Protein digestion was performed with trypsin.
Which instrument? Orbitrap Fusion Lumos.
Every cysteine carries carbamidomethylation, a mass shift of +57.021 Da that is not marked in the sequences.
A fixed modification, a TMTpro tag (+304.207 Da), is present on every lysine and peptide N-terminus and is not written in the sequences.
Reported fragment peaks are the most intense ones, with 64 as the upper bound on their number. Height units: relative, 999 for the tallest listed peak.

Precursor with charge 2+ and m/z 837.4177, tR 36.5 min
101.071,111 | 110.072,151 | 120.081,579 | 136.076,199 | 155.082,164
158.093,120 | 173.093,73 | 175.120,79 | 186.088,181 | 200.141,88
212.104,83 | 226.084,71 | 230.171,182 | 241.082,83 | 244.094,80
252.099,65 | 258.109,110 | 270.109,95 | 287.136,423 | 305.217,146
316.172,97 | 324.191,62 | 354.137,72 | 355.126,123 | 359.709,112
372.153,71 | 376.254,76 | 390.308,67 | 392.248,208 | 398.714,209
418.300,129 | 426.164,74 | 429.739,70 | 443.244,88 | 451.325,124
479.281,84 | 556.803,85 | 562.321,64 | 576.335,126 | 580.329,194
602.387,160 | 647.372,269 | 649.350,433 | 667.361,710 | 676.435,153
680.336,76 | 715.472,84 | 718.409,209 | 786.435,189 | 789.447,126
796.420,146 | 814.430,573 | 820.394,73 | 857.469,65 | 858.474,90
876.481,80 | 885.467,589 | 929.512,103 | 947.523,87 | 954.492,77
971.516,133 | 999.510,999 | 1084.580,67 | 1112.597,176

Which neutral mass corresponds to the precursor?
First m/z − 1.00728, then × 2: 1672.821 Da.

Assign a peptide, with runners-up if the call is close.
SSTSFANIQENAT (good)

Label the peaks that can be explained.
- b1, 392.248
- b2, 479.281
- b3, 580.329
- b4, 667.361
- b5, 814.430
- b6, 885.467
- b7, 999.510
- b8, 1112.597
- y2-H2O, 173.093
- y3-H2O, 287.136
- b3-H2O, 562.321
- b4-H2O, 649.350
- b5-H2O, 796.420
- a5, 786.435
- a6, 857.469
- a7, 971.516
- internal-AN-CO, 158.093
- internal-AN, 186.088
- internal-EN-H2O, 226.084
- internal-EN, 244.094
- internal-QE, 258.109
- internal-QEN, 372.153
- Imm-Q, 101.071
- Imm-F, 120.081
- intact tag, 305.217

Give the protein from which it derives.
Osteopetrosis-associated transmembrane protein 1 (Ostm1, Q8BGT0), residues 326 to 338.

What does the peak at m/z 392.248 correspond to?
The peak at m/z 392.248 comes from b1, that is, the first residue (S), charge 1+.

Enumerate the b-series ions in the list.
b1, b2, b3, b4, b5, b6, b7 and b8.